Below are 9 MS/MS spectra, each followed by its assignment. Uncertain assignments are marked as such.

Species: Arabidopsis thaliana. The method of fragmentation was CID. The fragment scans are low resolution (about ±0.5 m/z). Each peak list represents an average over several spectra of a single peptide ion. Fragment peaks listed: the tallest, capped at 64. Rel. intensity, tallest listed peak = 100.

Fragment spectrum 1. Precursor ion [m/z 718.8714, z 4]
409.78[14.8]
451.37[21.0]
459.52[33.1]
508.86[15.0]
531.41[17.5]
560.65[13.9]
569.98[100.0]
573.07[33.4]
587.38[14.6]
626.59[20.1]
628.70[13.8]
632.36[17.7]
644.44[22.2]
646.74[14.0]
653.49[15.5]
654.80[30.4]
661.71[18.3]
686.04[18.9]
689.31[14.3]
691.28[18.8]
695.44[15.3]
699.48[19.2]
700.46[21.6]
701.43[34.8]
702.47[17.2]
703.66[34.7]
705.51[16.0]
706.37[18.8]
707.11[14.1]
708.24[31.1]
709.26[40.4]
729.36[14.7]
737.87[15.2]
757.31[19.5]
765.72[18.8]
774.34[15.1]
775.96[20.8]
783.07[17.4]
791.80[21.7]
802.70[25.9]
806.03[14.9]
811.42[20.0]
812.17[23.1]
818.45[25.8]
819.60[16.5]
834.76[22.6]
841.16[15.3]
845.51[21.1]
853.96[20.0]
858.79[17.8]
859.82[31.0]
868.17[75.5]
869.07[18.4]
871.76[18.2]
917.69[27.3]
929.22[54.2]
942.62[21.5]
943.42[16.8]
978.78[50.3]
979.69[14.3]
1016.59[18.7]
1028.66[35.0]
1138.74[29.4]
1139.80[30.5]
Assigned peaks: 531.41 = y4, 569.98 = y9^2, 626.59 = y10^2, 632.36 = y5, 654.80 = y11^2, 791.80 = y13^2, 811.42 = b12^2, 818.45 = b5, 819.60 = b5 isotope, 868.17 = b13^2, 871.76 = y14^2, 917.69 = b6, 929.22 = y15^2, 942.62 = y7, 978.78 = y16^2, 1016.59 = b7, 1138.74 = y9
Candidate: [iTRAQ8plex]-NLNTAVVDC[Carbamidomethyl]C[Carbamidomethyl]IGIPVYFTDLQR [99%]

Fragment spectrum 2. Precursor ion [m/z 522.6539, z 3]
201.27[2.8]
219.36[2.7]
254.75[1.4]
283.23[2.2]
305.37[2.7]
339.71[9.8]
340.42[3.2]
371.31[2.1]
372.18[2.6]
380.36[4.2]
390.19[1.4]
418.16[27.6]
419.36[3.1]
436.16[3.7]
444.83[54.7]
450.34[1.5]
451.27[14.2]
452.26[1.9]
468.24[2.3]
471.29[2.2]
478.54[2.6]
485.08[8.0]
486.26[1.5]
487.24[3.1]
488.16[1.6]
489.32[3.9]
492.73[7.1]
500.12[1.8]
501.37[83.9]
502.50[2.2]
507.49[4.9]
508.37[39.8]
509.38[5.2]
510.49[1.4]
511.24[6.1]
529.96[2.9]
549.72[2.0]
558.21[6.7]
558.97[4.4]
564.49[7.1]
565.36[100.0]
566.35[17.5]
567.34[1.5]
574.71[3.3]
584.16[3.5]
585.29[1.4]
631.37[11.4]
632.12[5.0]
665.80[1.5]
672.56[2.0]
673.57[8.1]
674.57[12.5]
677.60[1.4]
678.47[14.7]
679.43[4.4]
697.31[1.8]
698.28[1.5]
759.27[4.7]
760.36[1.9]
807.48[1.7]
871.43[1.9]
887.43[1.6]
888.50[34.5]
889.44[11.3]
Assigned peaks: 283.23 = y3^2, 339.71 = y4^2, 380.36 = b4^2, 418.16 = b1, 444.83 = b5^2, 451.27 = y1, 452.26 = y1 isotope, 468.24 = y6^2, 489.32 = a2, 501.37 = b6^2, 508.37 = y2, 509.38 = y2 isotope, 529.96 = b7^2, 565.36 = y3, 566.35 = y3 isotope, 631.37 = b3, 678.47 = y4, 679.43 = y4 isotope, 807.48 = y5, 888.50 = b5, 889.44 = b5 isotope
Candidate: [iTRAQ8plex]-IVNQELGGK[iTRAQ8plex] [99%]

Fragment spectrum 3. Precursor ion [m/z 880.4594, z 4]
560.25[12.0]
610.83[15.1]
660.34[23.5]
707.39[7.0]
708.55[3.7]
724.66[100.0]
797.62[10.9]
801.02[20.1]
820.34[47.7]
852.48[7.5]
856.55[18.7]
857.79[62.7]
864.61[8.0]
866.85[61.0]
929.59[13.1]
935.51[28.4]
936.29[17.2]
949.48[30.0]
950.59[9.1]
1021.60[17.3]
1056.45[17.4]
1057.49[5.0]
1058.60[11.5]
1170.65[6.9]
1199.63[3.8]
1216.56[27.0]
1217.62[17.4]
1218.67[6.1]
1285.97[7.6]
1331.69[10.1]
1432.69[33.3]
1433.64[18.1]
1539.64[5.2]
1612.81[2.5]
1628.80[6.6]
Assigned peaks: 560.25 = y10^2, 610.83 = b6^2, 724.66 = b8^2, 820.34 = y7, 929.59 = y17-H2O^2, 935.51 = b12^2, 949.48 = y8, 950.59 = y8 isotope, 1216.56 = y11, 1217.62 = y11 isotope, 1285.97 = b19^2, 1331.69 = y12, 1432.69 = y13, 1433.64 = y13 isotope
Candidate: [iTRAQ8plex]-K[iTRAQ8plex]GAQQVNLPVPEGC[Carbamidomethyl]TDPVAENFDPTAR [90%]

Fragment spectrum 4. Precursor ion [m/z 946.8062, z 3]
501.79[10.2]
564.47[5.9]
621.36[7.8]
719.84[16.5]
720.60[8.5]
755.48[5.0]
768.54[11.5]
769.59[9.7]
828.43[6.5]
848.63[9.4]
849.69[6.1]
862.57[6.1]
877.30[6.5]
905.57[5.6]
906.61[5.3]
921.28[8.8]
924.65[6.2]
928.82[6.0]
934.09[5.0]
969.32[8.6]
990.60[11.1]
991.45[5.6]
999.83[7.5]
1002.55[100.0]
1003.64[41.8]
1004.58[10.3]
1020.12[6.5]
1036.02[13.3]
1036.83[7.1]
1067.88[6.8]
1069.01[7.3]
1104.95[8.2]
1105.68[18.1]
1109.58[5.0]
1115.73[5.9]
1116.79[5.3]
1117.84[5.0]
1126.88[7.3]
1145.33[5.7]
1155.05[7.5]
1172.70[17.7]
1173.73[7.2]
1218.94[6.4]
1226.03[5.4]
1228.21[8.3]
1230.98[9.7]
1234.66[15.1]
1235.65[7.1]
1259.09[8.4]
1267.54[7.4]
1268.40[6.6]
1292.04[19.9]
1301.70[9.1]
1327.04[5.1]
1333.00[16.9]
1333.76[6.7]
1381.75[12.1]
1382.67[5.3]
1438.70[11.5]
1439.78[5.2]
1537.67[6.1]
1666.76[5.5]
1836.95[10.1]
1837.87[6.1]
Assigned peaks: 501.79 = y8^2, 621.36 = y5, 768.54 = y6, 862.57 = b12^2, 905.57 = y7, 990.60 = b5, 991.45 = b5 isotope, 1002.55 = y8, 1003.64 = y8 isotope, 1036.02 = b15^2, 1105.68 = b6, 1109.58 = b16^2, 1115.73 = y9, 1145.33 = b17^2, 1172.70 = y10, 1173.73 = y10 isotope, 1218.94 = b18^2, 1234.66 = b7, 1235.65 = b7 isotope, 1301.70 = y11, 1333.00 = b20^2, 1381.75 = b8, 1382.67 = b8 isotope, 1438.70 = b9, 1537.67 = b10, 1666.76 = b11, 1836.95 = b13, 1837.87 = b13 isotope
Candidate: [iTRAQ8plex]-WEQELDEFGVEGIPHFAFLDR [99%]

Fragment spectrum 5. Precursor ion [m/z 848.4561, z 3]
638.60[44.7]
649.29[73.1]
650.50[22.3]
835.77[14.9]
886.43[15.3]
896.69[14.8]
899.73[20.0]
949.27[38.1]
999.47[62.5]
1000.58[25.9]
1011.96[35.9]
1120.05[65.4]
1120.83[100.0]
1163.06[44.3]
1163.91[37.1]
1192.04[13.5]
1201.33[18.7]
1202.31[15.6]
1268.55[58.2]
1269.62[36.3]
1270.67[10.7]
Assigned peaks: 638.60 = b6^2, 649.29 = b3, 886.43 = y7, 899.73 = y13^2, 999.47 = y8, 1000.58 = y8 isotope, 1011.96 = b13^2, 1268.55 = y11, 1269.62 = y11 isotope
Candidate: [iTRAQ8plex]-MVNPPK[iTRAQ8plex]PGDISYDQFAR [90%]

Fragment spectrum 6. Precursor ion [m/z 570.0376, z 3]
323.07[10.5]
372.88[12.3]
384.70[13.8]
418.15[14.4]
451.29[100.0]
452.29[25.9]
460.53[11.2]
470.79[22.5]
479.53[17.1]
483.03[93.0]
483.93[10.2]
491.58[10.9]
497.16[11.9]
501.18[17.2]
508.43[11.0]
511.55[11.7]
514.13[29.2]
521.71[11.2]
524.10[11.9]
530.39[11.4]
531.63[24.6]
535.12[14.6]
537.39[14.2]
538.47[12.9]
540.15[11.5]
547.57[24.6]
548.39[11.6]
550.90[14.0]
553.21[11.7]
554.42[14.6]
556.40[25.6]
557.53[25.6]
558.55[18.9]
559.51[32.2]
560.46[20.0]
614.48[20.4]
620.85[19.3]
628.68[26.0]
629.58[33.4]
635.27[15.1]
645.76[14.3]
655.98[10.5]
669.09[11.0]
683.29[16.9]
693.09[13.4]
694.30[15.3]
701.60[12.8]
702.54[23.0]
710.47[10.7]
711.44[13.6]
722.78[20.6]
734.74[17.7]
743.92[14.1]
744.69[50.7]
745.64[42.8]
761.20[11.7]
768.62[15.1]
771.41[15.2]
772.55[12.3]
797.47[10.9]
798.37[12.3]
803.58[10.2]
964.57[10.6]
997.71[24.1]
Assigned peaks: 451.29 = y1, 452.29 = y1 isotope, 483.03 = y6^2, 531.63 = b2, 629.58 = b9^2, 711.44 = y3, 744.69 = b4, 768.62 = y4, 997.71 = b7
Candidate: [iTRAQ8plex]-ILNVPVGFLK[iTRAQ8plex] [99%]

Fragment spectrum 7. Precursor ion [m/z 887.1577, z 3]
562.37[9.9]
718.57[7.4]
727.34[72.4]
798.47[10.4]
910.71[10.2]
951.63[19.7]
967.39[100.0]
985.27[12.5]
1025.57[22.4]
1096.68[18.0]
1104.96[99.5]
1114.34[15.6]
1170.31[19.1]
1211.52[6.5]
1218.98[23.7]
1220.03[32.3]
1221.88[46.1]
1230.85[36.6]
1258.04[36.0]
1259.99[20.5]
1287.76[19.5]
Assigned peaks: 562.37 = y2-H2O, 718.57 = y9^2, 727.34 = b3, 798.47 = b4, 967.39 = y14^2, 1104.96 = y16^2 or b16^2
Candidate: [iTRAQ8plex]-FC[Carbamidomethyl]DALISIREEISQIEK[iTRAQ8plex] [90%]

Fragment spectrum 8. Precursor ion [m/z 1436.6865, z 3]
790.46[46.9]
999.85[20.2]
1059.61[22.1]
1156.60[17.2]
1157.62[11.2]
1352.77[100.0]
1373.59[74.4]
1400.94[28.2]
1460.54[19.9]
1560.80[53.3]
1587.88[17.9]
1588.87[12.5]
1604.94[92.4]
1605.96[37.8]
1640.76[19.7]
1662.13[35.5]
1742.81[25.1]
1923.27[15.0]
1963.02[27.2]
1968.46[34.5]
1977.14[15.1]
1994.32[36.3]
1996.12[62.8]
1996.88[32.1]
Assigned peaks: 999.85 = b14-H2O^2, 1156.60 = y7, 1157.62 = y7 isotope, 1352.77 = y21^2, 1373.59 = y9, 1587.88 = b10-NH3, 1588.87 = b10-NH3 isotope, 1604.94 = b10, 1605.96 = b10 isotope, 1662.13 = b26^2, 1963.02 = y14
Candidate: [iTRAQ8plex]-AANNNPQGTK[iTRAQ8plex]PNSLVC[Carbamidomethyl]ANC[Carbamidomethyl]EGEGC[Carbamidomethyl]VAC[Carbamidomethyl]SQC[Carbamidomethyl]K[iTRAQ8plex] [60%]; another sequence or form [40%]

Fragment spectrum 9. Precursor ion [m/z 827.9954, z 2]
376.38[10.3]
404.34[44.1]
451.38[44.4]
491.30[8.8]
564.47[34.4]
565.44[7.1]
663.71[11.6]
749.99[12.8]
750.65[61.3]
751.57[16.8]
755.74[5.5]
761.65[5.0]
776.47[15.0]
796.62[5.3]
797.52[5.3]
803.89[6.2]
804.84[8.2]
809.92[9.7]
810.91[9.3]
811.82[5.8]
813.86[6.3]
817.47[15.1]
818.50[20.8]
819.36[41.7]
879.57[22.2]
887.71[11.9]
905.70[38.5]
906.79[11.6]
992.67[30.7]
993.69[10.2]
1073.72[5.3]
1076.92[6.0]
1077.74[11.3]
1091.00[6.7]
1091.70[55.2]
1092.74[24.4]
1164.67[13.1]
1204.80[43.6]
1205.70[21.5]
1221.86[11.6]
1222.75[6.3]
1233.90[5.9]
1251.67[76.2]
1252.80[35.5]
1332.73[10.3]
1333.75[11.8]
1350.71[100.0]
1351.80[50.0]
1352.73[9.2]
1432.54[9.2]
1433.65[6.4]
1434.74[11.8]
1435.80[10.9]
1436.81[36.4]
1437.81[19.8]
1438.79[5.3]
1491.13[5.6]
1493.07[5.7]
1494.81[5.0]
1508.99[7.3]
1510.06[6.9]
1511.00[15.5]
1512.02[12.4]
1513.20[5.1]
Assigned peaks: 376.38 = a1, 404.34 = b1, 451.38 = y1, 491.30 = b2, 564.47 = y2, 565.44 = y2 isotope, 663.71 = y3, 750.65 = b5, 751.57 = b5 isotope, 776.47 = y4, 819.36 = parent-H2O^2, 879.57 = b6, 887.71 = y5-H2O, 905.70 = y5, 906.79 = y5 isotope, 992.67 = b7, 993.69 = b7 isotope, 1073.72 = b8-H2O, 1077.74 = y7, 1091.70 = b8, 1092.74 = b8 isotope, 1164.67 = y8, 1204.80 = b9, 1205.70 = b9 isotope, 1233.90 = y9-H2O, 1251.67 = y9, 1252.80 = y9 isotope
Candidate: [iTRAQ8plex]-VSSGDELVLK[iTRAQ8plex] [99%]